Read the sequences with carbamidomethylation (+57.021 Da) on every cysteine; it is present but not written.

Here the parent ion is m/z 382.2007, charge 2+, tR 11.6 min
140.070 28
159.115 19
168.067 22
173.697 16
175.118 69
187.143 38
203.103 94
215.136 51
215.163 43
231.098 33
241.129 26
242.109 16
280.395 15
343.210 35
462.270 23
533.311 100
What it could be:
1. TEATSVR | 90%
Modifications: none | Error: -0.4 ppm | Explained intensity: 56% | Bond coverage: 3 of 6
Peak annotations:
m/z 533.311: y5
m/z 203.103: a2
m/z 175.118: y1
m/z 343.210: y3-H2O
m/z 231.098: b2
m/z 462.270: y4

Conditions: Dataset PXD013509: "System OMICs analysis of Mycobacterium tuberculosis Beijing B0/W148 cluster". The biological material was derived from Mycobacterium tuberculosis. The sample: material: cells; medium: Middlebrook 7H9 with OADC; extract: whole-cell lysate, in-gel trypsin digest. Protein digestion was performed with trypsin. Run on Q Exactive.